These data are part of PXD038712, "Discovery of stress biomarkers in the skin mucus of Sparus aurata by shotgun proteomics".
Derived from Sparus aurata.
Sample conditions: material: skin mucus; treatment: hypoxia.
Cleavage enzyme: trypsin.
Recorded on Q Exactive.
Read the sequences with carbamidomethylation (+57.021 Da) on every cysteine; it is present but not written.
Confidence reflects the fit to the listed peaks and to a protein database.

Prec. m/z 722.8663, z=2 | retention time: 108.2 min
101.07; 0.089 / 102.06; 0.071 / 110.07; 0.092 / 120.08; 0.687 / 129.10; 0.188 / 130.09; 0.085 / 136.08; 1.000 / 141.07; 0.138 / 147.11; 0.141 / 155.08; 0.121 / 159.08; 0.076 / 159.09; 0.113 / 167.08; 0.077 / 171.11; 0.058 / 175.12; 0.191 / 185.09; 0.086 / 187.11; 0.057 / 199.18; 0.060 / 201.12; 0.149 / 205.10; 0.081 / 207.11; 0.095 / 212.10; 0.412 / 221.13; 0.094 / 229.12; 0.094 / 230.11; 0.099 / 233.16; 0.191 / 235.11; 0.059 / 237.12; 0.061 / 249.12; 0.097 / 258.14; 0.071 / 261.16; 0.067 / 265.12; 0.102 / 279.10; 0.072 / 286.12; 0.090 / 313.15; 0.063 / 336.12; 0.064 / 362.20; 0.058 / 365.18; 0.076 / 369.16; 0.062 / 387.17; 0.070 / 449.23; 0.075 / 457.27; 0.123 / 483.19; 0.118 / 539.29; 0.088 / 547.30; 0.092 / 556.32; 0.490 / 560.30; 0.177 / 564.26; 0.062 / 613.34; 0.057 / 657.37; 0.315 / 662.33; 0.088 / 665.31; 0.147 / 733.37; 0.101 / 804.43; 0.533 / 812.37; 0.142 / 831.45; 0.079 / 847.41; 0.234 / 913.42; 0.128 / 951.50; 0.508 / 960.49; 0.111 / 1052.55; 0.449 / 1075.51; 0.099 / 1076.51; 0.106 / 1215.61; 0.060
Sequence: GTAYTFFTPGNLR
P(correct): 99%
Runners-up: none
Mods: none
Molecular formula: C67H97N17O19
Theoretical neutral mass: 1443.7147 Da
Matched intensity: 57%
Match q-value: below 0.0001
Neutral mass: 1443.718 Da
Order taken from the database: G1-T2, P9-L12
Annotated peaks: 136.08 [immonium Y]; 120.08 [immonium F]; 804.43 [y7]; 951.50 [y8]; 556.32 [y5]; 1052.55 [y9]; 212.10 [b3-H2O]; 657.37 [y6]; 175.12 [y1]; 141.07 [b2-H2O]; 155.08 [int(PG)]; 265.12 [int(YT)]; 230.11 [b3]; 249.12 [int(TF)]; 207.11 [int(AY-CO)]; 221.13 [int(TF-CO)]; 539.29 [y5-NH3]; 159.08 [b2]; 237.12 [int(YT-CO)]; 1215.61 [y10]; 235.11 [int(AY)]